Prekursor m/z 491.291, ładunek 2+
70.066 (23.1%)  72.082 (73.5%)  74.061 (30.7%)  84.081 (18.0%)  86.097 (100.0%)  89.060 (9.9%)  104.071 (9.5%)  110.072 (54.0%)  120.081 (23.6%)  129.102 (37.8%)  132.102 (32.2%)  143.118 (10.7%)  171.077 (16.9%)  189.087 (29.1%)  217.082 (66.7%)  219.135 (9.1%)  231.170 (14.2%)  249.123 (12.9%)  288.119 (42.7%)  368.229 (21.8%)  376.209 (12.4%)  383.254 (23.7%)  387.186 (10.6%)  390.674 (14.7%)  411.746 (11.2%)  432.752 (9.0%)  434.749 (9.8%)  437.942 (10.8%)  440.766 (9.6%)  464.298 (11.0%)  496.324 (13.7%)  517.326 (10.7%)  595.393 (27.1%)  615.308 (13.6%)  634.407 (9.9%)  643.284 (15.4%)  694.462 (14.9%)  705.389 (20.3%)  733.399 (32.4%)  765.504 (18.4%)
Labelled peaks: 72.082: immonium V, 74.061: a1, 84.081: immonium K-NH3, 86.097: immonium L/I, 110.072: immonium H, 132.102: y1, 189.087: a2, 217.082: b2, 231.170: y2, 288.119: b3, 368.229: y3, 376.209: b7++, 383.254: y7++, 387.186: b4, 440.766: y8++, 464.298: internal VVKH, 496.324: y4, 595.393: y5, 694.462: y6, 733.399: b7-H2O, 765.504: y7
Sequences that fit:
#1 TDAVVKHVL [99%]
Molecular formula: C44H76N12O13; Cleavages seen: 8 of 8; Protein: Coatomer subunit alpha (COPA, P53621); Residues: 193-201; Organism: Homo sapiens; Order not fixed by the main ion series: none

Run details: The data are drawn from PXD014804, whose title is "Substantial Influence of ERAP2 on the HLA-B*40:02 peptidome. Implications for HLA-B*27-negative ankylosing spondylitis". Sample organism: Homo sapiens. Experimental condition: strain: HMy2.C1R transfected with HLA-B*40:02; material: B lymphoblastoid cells; extract: HLA class I-bound peptides (W6/32 immunoaffinity, acid elution). Enzyme: none (no digestion step). These are HCD spectra acquired on Q Exactive.